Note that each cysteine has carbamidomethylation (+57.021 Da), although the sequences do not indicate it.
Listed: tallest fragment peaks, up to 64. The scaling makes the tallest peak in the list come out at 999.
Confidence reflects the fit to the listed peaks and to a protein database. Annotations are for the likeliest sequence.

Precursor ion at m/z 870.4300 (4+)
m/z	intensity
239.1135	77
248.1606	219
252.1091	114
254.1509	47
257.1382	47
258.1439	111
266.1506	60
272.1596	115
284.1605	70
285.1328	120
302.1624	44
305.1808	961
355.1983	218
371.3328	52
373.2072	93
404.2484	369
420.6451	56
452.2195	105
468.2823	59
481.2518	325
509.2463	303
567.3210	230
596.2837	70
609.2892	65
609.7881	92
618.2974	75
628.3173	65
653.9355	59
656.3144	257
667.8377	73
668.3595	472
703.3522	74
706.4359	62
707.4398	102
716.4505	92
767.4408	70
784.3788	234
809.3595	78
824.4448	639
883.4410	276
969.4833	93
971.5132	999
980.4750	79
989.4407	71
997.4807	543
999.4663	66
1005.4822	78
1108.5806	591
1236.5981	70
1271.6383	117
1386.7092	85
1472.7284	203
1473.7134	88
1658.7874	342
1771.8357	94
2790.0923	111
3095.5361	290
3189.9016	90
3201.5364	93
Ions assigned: 971.51 (y9), 305.18 (y3), 824.44 (y8), 1108.58 (y10), 997.48 (b9), 668.36 (y6), 404.25 (y4), 1658.79 (y15), 481.25 (a5), 509.25 (b5), 883.44 (b8), 656.31 (b6), 784.38 (b7), 567.32 (y5), 248.16 (y2), 1472.73 (y13), 285.13 (int(HF)), 1271.64 (y11), 272.16 (int(TVA)), 252.11 (int(NH)), 258.14 (b3), 1771.84 (y16), 969.48 (a9), 373.21 (int(ALST)), 609.79 (b11-NH3++), 980.48 (y18++), 239.11 (int(HT)), 618.30 (b11++), 703.35 (b13++), 667.84 (b12++), 767.44 (y7), 284.16 (y5++), 628.32 (a6), 609.29 (b11-H2O++), 254.15 (int(TVA-H2O)), 257.14 (int(HF-CO))
Call: GLSNHFQVNHTVALSTIGESNYHFGVTYVGTK picked at isotope +1 (very likely, 90%)
Modifications: none; Molecular formula: C156H233N43O48; Backbone bonds with an ion: 23 of 31; Measured neutral mass: 3477.691 Da (M+1 peak); Order not fixed by the main ion series: G1-S3, N4-H5, H10-T11, S15-T16, G18-E19, S20-N21, T31-K32

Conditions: Organism: Homo sapiens. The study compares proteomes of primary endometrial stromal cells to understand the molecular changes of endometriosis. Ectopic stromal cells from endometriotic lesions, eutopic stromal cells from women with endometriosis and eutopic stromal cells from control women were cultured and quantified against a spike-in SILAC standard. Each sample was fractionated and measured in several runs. Sample conditions: method: SILAC spike-in standard, Q Exactive LC-MS/MS. The digest was prepared with trypsin. The spectra were recorded with HCD fragmentation.